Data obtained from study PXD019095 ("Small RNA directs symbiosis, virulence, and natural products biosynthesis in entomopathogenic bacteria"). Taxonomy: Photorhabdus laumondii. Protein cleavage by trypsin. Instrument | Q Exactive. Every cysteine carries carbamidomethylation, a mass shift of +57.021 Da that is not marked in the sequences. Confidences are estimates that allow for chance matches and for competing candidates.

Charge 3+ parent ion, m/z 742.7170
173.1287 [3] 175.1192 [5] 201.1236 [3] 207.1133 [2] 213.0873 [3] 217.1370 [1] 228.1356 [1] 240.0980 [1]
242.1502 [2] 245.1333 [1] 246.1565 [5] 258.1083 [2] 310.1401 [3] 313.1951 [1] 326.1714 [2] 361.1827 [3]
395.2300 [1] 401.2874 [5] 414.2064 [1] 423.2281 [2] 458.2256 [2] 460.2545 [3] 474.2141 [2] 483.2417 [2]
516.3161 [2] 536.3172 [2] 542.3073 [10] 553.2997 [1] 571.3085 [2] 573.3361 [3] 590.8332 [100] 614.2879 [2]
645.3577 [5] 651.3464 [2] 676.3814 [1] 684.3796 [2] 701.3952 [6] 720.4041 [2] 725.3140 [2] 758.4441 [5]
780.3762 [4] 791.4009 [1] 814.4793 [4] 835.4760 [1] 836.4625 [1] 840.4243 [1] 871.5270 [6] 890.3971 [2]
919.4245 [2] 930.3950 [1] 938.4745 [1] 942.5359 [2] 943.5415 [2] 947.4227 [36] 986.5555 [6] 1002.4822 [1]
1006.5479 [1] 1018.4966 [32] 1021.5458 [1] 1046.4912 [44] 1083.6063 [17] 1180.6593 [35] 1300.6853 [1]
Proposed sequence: RQEAEEFGVPPDLIEDILR - 99%
PTMs: none; Precursor error: -1.6 ppm; Intensity explained: 82%; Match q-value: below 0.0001; Organism: Photorhabdus laumondii; Precursor neutral mass: 2225.129 Da; Stretches of unproven order: R1-E3, A4-E5, E6-F7
Peak labels:
- y1, 175.1192
- int(PD), 213.0873
- int(QE-H2O), 240.0980
- int(QE), 258.1083
- int(PPD), 310.1401
- int(PDL), 326.1714
- y3, 401.2874
- b3, 414.2064
- int(PPDL), 423.2281
- b8++, 474.2141
- y4, 516.3161
- int(PPDLI), 536.3172
- y9++, 542.3073
- y10++, 590.8332
- b5, 614.2879
- y5, 645.3577
- y6, 758.4441
- b14++, 791.4009
- y7, 871.5270
- b7, 890.3971
- a8, 919.4245
- b8-NH3, 930.3950
- b8, 947.4227
- y8, 986.5555
- a9, 1018.4966
- b9, 1046.4912
- y9, 1083.6063
- y10, 1180.6593
Another precursor seems to contribute: SLEQILGALNDQQIQIVDAR [z=3] - b2 201.1236, y2 246.1565, y3 361.1827, b4 458.2256, y4 460.2545, b5 571.3085, y5 573.3361, y6 701.3952, y7 814.4793, y8 942.5359